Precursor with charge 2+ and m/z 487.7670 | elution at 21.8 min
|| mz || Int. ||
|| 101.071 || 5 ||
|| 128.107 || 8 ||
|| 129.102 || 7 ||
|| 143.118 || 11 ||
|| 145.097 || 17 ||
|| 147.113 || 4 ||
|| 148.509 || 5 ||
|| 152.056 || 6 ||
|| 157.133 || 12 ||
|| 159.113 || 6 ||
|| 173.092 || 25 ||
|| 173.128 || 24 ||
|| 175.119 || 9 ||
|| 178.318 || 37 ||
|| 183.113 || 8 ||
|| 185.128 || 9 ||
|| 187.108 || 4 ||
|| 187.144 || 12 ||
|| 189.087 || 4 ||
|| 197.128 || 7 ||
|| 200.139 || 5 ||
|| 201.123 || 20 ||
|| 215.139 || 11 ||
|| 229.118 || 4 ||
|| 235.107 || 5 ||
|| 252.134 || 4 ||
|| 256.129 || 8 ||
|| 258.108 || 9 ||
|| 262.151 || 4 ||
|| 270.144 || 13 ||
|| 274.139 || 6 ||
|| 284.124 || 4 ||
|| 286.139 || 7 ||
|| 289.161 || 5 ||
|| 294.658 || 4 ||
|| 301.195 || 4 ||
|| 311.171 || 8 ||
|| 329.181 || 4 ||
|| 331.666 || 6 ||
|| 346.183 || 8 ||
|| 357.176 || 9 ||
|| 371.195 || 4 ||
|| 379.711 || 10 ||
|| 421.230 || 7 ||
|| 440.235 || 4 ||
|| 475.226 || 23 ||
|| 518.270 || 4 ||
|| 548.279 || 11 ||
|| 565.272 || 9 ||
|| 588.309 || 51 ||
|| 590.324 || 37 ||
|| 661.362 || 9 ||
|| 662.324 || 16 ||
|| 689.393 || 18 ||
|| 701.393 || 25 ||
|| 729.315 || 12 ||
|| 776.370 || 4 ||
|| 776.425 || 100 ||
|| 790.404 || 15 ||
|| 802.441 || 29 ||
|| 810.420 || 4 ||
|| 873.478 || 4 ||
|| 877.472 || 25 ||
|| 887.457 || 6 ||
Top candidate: TATLLENGR - very strong
Modified residues: none
Molecular formula: C40H71N13O15
Calculated mass: 973.5193 Da
Precursor error: +0.2 ppm
Matched intensity: 28%
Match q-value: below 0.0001
Stretches of unproven order: N7-G8
Fragment annotation: a2 145.097, b2 173.092, y1 175.119, b3-18 256.129, b3 274.139, y5(2+) 294.658, y3 346.183, int. LEN 357.176, y4 475.226, y5 588.309, y6 701.393, y7 802.441, y8 873.478

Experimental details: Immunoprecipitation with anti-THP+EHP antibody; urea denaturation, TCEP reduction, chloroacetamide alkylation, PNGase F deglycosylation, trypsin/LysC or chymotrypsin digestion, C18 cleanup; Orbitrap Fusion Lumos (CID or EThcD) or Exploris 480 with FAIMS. The sample: organism: Homo sapiens; method: Orbitrap Fusion Lumos, trypsin digest, EThcD. Digest: trypsin. The spectra were recorded with HCD fragmentation.